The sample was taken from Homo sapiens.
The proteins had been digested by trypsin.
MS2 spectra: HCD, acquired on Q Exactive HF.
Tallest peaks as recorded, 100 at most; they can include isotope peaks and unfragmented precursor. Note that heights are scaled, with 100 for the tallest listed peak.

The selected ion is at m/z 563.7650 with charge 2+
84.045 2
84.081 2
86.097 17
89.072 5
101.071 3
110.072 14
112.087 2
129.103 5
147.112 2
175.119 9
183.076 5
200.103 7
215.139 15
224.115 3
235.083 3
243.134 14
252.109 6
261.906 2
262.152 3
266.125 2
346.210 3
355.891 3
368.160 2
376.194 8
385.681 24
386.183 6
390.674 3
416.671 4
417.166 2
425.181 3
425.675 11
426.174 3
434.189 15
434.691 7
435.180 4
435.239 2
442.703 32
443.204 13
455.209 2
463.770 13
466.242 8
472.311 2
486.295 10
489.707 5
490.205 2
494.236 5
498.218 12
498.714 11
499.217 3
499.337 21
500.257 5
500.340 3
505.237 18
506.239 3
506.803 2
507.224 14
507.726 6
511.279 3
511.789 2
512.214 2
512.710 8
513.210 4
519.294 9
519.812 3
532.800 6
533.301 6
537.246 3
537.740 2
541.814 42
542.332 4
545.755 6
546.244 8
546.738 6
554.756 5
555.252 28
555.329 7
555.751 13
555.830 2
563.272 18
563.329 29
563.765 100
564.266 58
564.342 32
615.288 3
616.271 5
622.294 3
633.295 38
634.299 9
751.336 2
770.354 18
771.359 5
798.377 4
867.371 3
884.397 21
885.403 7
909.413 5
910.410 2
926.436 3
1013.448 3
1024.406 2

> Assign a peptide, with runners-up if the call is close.
LENHQENSR (confidence 99%)

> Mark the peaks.
175.119 (y1); 262.152 (y2); 376.194 (y3); 505.237 (y4); 633.295 (y5); 770.354 (y6); 385.681 (y6++); 884.397 (y7); 442.703 (y7++); 1013.448 (y8); 507.224 (y8++); 243.134 (b2); 494.236 (b4); 622.294 (b5); 751.336 (b6); 615.288 (y5-H2O); 616.271 (y5-NH3); 867.371 (y7-NH3); 434.189 (y7-NH3++); 498.218 (y8-H2O++); 215.139 (a2); 466.242 (a4); 554.756 (parent-H2O++); 555.252 (parent-NH3++); 563.765 (parent++); 224.115 (int NH-CO); 252.109 (int NH); 266.125 (int HQ); 84.045 (imm E-H2O); 86.097 (imm L/I); 101.071 (imm Q); 110.072 (imm H); 112.087 (imm R-NH3); 386.183 (y6++ isotope); 434.691 (y7-NH3++ isotope); 443.204 (y7++ isotope); 506.239 (y4 isotope); 507.726 (y8++ isotope); 555.751 (parent-NH3++ isotope); 564.266 (parent++ isotope); 634.299 (y5 isotope); 771.359 (y6 isotope); 885.403 (y7 isotope)

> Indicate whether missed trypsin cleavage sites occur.
None.

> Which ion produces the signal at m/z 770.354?
The peak at m/z 770.354 is y6: the last 6 residues (HQENSR), charge 1+.

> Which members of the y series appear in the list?
y1, y2, y3, y4, y5, y6, y7 and y8.

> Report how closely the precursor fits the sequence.
Computed m/z 563.7654, giving -0.8 ppm error.